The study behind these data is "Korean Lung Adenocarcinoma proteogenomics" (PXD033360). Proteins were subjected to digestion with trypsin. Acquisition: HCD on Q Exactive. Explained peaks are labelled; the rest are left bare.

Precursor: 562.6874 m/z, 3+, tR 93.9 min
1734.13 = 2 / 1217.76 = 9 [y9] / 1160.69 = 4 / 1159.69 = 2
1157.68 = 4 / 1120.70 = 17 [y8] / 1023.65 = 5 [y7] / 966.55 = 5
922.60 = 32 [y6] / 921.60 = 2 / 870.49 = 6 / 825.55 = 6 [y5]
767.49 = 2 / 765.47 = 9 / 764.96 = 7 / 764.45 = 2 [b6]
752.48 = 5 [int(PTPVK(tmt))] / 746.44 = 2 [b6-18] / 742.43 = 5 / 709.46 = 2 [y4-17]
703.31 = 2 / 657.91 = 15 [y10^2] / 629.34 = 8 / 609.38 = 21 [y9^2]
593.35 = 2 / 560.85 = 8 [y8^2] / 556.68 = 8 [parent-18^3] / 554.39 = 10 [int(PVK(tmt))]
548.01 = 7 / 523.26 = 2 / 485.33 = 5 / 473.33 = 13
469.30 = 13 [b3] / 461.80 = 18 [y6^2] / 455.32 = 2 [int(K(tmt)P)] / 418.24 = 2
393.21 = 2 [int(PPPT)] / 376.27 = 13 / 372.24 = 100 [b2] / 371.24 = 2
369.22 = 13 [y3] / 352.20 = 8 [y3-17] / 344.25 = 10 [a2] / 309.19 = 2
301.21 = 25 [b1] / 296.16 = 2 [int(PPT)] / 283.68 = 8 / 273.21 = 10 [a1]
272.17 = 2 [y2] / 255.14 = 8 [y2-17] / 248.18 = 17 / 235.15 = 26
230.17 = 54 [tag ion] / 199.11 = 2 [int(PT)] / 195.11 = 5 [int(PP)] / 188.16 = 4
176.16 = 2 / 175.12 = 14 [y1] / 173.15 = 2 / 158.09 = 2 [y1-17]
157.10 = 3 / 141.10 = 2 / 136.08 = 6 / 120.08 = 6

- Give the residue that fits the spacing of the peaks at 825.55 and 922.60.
  They sit 97.05 apart, and that matches proline (P) (residue mass 97.05).

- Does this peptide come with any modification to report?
  Yes, a TMT 6/10/11-plex tag on the N-terminus and a TMT 6/10/11-plex tag on K9.

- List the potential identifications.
  (tmt)-AAPPPTPVK(tmt)PPR
Match probability: 99%

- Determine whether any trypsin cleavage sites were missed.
  Missed sites: 0.

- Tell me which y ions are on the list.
  y1, y2, y3, y5, y6, y7, y8, y9 and y10.

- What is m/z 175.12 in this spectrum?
  m/z 175.12 is assigned as y1, that is, the last residue (R), charge 1+.

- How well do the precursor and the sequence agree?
  The calculated m/z equals 562.6871; accordingly, the error equals +0.6 ppm.